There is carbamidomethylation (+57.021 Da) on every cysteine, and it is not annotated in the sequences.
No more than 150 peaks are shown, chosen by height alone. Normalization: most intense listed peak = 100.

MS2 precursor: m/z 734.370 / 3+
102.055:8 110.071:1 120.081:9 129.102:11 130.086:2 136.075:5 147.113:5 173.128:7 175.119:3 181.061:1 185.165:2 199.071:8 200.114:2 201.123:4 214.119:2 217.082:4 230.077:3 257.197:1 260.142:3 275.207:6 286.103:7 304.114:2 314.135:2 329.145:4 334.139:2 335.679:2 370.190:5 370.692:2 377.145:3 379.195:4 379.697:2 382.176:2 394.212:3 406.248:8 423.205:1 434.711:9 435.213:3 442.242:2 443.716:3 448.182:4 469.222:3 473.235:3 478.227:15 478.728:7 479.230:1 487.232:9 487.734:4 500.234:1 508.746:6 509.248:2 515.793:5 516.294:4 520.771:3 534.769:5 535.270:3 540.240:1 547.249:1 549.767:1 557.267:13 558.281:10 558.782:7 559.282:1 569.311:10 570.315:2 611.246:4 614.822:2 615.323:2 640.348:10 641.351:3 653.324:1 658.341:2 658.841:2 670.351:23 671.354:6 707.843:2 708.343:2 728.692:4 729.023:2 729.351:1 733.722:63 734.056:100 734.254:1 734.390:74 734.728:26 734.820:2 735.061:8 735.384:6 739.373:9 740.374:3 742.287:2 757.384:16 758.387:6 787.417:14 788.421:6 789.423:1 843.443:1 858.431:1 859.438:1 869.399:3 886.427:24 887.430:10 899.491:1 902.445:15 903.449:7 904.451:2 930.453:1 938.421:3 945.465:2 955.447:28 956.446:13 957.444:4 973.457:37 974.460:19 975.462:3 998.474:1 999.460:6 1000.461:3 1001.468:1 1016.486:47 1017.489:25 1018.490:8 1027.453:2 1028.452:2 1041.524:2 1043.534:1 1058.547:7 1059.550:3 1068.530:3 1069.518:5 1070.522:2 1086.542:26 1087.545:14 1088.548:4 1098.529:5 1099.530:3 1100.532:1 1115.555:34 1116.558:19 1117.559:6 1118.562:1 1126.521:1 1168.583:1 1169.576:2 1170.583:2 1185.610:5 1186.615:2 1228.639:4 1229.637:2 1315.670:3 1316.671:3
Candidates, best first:
1) [Carbamyl]-RLEDLSESIVNDFAYMKK	99%
Modified residues: carbamylation on the N-terminus; Calculated mass: 2200.0834 Da; Protein match: Transmembrane emp24 domain-containing protein 10 (TMED10, P49755); Location: 153-170; Observed mass: 2200.088 Da; Residues the ladder does not order: L2-E3
Peak assignments: 147.11 (y1) | 275.21 (y2) | 406.25 (y3) | 569.31 (y4) | 640.35 (y5) | 787.42 (y6) | 394.21 (y6++) | 902.45 (y7) | 1016.49 (y8) | 508.75 (y8++) | 1115.56 (y9) | 558.28 (y9++) | 1228.64 (y10) | 614.82 (y10++) | 1315.67 (y11) | 658.34 (y11++) | 200.11 (b1) | 442.24 (b3) | 557.27 (b4) | 670.35 (b5) | 335.68 (b5++) | 757.38 (b6) | 379.20 (b6++) | 886.43 (b7) | 443.72 (b7++) | 973.46 (b8) | 487.23 (b8++) | 1086.54 (b9) | 1185.61 (b10) | 707.84 (b12++) | 129.10 (y1-H2O) | 130.09 (y1-NH3) | 257.20 (y2-H2O) | 998.47 (y8-H2O) | 999.46 (y8-NH3) | 500.23 (y8-NH3++) | 1098.53 (y9-NH3) | 549.77 (y9-NH3++) | 540.24 (b4-NH3) | 653.32 (b5-NH3) | 739.37 (b6-H2O) | 370.19 (b6-H2O++) | 869.40 (b7-NH3) | 434.71 (b7-H2O++) | 955.45 (b8-H2O) | 478.23 (b8-H2O++) | 1068.53 (b9-H2O) | 1069.52 (b9-NH3) | 534.77 (b9-H2O++) | 1168.58 (b10-NH3) | 858.43 (a7) | 945.47 (a8) | 1058.55 (a9) | 728.69 (precursor-NH3+++) | 173.13 (internal LS-CO) | 199.07 (internal SE-H2O) | 201.12 (internal LS) | 214.12 (internal VN) | 217.08 (internal SE) | 230.08 (internal ND) | 260.14 (internal MK) | 286.10 (internal SES-H2O) | 304.11 (internal SES) | 329.15 (internal VND) | 334.14 (internal DFA) | 377.15 (internal NDF) | 382.18 (internal FAY) | 423.21 (internal YMK) | 448.18 (internal NDFA) | 102.06 (imm. E) | 120.08 (imm. F) | 136.08 (imm. Y) | 370.69 (b6-H2O++ iso1) | 379.70 (b6++ iso1) | 435.21 (b7-H2O++ iso1) | 478.73 (b8-H2O++ iso1) | 479.23 (b8-H2O++ iso2) | 487.73 (b8++ iso1) | 509.25 (y8++ iso1) | 535.27 (b9-H2O++ iso1) | 558.78 (y9++ iso1) | 559.28 (y9++ iso2) | 570.32 (y4 iso1) | 615.32 (y10++ iso1) | 641.35 (y5 iso1) | 658.84 (y11++ iso1) | 671.35 (b5 iso1) | 708.34 (b12++ iso1) | 729.02 (precursor-NH3+++ iso1) | 729.35 (precursor-NH3+++ iso2) | 740.37 (b6-H2O iso1) | 758.39 (b6 iso1) | 788.42 (y6 iso1) | 789.42 (y6 iso2) | 859.44 (a7 iso1) | 887.43 (b7 iso1) | 903.45 (y7 iso1) | 904.45 (y7 iso2) | 956.45 (b8-H2O iso1) | 957.44 (b8-H2O iso2) | 974.46 (b8 iso1) | 975.46 (b8 iso2) | 1000.46 (y8-NH3 iso1) | 1001.47 (y8-NH3 iso2) | 1017.49 (y8 iso1) | 1018.49 (y8 iso2) | 1059.55 (a9 iso1) | 1070.52 (b9-NH3 iso1) | 1087.55 (b9 iso1) | 1088.55 (b9 iso2) | 1099.53 (y9-NH3 iso1) | 1100.53 (y9-NH3 iso2) | 1116.56 (y9 iso1) | 1117.56 (y9 iso2) | 1118.56 (y9 iso3) | 1186.62 (b10 iso1) | 1229.64 (y10 iso1) | 1316.67 (y11 iso1)

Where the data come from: The sample comes from Homo sapiens. Sample details: clinical group: histologically normal; time: fetal; material: ovary; extract: basic reversed-phase peptide fractionation; method: basic reversed-phase fractionation, LTQ Orbitrap Velos; fraction: 16. Protein cleavage by trypsin. Which fragmentation method? HCD.